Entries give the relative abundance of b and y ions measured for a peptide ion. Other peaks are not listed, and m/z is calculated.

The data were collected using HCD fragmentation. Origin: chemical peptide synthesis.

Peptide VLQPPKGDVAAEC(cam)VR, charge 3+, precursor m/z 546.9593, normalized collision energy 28
pico m/z 175.119, int. 2 y1
pico m/z 213.160, int. 12 b2
pico m/z 217.613, int. 1 y3++
pico m/z 274.187, int. 1 y2
pico m/z 282.134, int. 1 y4++
pico m/z 317.652, int. 3 y5++
pico m/z 341.218, int. 7 b3
pico m/z 353.171, int. 2 y6++
pico m/z 402.705, int. 1 y7++
pico m/z 418.237, int. 1 b8++
pico m/z 434.218, int. 5 y3
pico m/z 438.271, int. 1 b4
pico m/z 467.771, int. 1 b9++
pico m/z 503.290, int. 1 b10++
pico m/z 538.809, int. 1 b11++
pico m/z 552.777, int. 2 y10++
pico m/z 563.261, int. 10 y4
pico m/z 601.303, int. 9 y11++
pico m/z 634.298, int. 15 y5
pico m/z 649.830, int. 100 y12++
pico m/z 683.345, int. 1 b13++
pico m/z 705.335, int. 41 y6
pico m/z 713.859, int. 4 y13++
pico m/z 770.401, int. 1 y14++
pico m/z 804.403, int. 2 y7
pico m/z 835.467, int. 2 b8
pico m/z 919.430, int. 1 y8
pico m/z 934.536, int. 2 b9
pico m/z 976.452, int. 2 y9
pico m/z 1005.573, int. 1 b10
pico m/z 1076.610, int. 1 b11
pico m/z 1104.547, int. 1 y10
pico m/z 1201.599, int. 2 y11
pico m/z 1298.652, int. 1 y12

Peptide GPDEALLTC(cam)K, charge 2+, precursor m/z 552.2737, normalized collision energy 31
pico m/z 147.113, int. 15 y1
pico m/z 155.081, int. 48 b2
pico m/z 270.108, int. 76 b3
pico m/z 307.143, int. 61 y2
pico m/z 399.151, int. 23 b4
pico m/z 408.191, int. 95 y3
pico m/z 470.188, int. 10 b5
pico m/z 521.275, int. 79 y4
pico m/z 523.763, int. 39 y9++
pico m/z 583.272, int. 11 b6
pico m/z 634.359, int. 73 y5
pico m/z 696.356, int. 2 b7
pico m/z 705.396, int. 92 y6
pico m/z 834.439, int. 52 y7
pico m/z 949.466, int. 100 y8

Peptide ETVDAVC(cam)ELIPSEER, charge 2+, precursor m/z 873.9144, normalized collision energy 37
pico m/z 175.119, int. 18 y1
pico m/z 231.098, int. 8 b2
pico m/z 304.162, int. 21 y2
pico m/z 330.166, int. 1 b3
pico m/z 433.204, int. 2 y3
pico m/z 445.193, int. 4 b4
pico m/z 516.230, int. 6 b5
pico m/z 520.236, int. 2 y4
pico m/z 615.298, int. 1 b6
pico m/z 617.289, int. 100 y5
pico m/z 730.373, int. 20 y6
pico m/z 843.457, int. 18 y7
pico m/z 972.500, int. 14 y8
pico m/z 1132.530, int. 54 y9
pico m/z 1231.599, int. 19 y10
pico m/z 1302.636, int. 11 y11
pico m/z 1417.663, int. 13 y12
pico m/z 1516.731, int. 1 y13